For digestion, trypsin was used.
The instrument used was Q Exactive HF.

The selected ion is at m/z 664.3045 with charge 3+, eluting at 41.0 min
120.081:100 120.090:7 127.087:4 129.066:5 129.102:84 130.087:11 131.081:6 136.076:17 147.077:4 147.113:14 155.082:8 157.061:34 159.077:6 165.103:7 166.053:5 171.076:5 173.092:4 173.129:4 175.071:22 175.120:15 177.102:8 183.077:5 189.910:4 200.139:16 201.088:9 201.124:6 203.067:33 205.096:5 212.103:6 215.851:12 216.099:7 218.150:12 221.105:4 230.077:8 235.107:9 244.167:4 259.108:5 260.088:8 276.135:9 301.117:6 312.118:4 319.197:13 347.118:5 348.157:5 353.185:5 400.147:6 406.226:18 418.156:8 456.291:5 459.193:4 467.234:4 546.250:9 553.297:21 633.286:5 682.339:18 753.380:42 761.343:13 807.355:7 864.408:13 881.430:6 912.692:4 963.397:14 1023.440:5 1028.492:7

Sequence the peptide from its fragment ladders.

Precursor m/z 664.3045, charge 3+, neutral mass 1989.892 Da.

y series, reading in from the C-terminus, initial value water plus a proton (19.018):
y1 147.113: +128.095 = K
y2 218.150: +71.037 = A
y3 319.197: +101.047 = T
y4 406.226: +87.029 = S
y5 553.297: +147.071 = F
y6 682.339: +129.042 = E
y7 753.380: +71.041 = A
y8 881.430: +128.050 = Q
y9 1028.492: +147.062 = F
Delta mass, final y ion to intact peptide (MH+): 962.41 = a gap that this step does not resolve

The b-ion series, read from the N-terminus, with a start of 1.007 (one proton):
b2 203.067: +202.060 = a gap that fits A + M, or C + V, or D + S (order open)
b3 260.088: +57.021 = G
b4 347.118: +87.030 = S
b5 418.156: +71.038 = A
b6 546.250: +128.094 = K
b7 633.286: +87.036 = S
b8 761.343: +128.057 = Q
b10 963.397: +202.054 = a gap that fits D + S (order open)

The steps fix (202.060 Da)GSAKSQ(202.054 Da)FQAEFSTAK, where a mass stands for residues that they leave open.

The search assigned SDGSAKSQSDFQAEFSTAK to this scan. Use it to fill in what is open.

SD weighs 202.059, for the gap of 202.060.
SD weighs 202.059, for the gap of 202.054.
Whole peptide: calculated 1989.892 Da, measured 1989.892.

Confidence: firm
Peak identities:
imm F	120.08
y1-H2O	129.10
y7	753.38
b2	203.07
a2	175.07
y5	553.30
y4	406.23
y6	682.34
y2-H2O	200.14
b10	963.40
y1	147.11
y3	319.20
b8	761.34
y8-NH3	864.41
y2	218.15
y1-NH3	130.09
int. AE	201.09
b6	546.25
int. FQ	276.14
int. FS	235.11
b5	418.16
int. TA-H2O	155.08
b3	260.09
int. SQ	216.10
y9	1028.49
y8	881.43
y2-NH3	201.12
int. SA-CO	131.08
int. SA	159.08
b5-H2O	400.15
int. AEF	348.16
b4	347.12
b7	633.29
int. AE-H2O	183.08
int. TA	173.09